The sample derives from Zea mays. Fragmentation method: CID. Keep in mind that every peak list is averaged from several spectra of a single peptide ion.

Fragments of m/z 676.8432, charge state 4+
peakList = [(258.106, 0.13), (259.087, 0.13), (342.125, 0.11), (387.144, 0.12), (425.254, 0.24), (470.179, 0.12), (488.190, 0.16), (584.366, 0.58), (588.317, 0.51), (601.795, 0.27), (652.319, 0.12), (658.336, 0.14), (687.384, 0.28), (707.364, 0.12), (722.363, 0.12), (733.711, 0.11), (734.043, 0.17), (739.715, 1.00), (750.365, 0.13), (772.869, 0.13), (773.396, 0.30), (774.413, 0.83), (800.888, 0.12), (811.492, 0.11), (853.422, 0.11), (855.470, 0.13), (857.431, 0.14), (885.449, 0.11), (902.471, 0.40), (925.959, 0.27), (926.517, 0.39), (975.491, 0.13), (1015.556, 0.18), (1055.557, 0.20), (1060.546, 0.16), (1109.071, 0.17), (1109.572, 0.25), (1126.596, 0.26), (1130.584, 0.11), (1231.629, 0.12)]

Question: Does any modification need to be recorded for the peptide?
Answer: None to report.

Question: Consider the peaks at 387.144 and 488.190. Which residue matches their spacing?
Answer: Taking the difference yields 101.046, in agreement with threonine (T), residue mass 101.048.

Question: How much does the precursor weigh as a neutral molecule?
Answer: Result 2703.344 Da; calc: (m/z − 1.00728) × 4.

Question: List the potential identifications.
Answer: GAEETPGLVHLTHMTDLQSVYHLR (prob. 0.99)

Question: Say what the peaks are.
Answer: 258.106 -> b3; 259.087 -> int(EE); 387.144 -> b4; 425.254 -> y3; 470.179 -> b5-H2O; 488.190 -> b5; 588.317 -> y4; 687.384 -> y5; 707.364 -> y18+++; 739.715 -> y19+++; 750.365 -> y12++; 773.396 -> y20+++; 774.413 -> y6; 800.888 -> y13++; 857.431 -> y14++; 885.449 -> y7-NH3; 902.471 -> y7; 925.959 -> y15++; 975.491 -> y16++; 1015.556 -> y8; 1060.546 -> y18++; 1109.071 -> y19++; 1109.572 -> y19++ iso1; 1130.584 -> y9; 1231.629 -> y10

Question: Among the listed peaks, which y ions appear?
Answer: y3, y4, y5, y6, y7, y8, y9, y10, y12, y13, y14, y15, y16, y18, y19 and y20.

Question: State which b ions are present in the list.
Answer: b3, b4 and b5.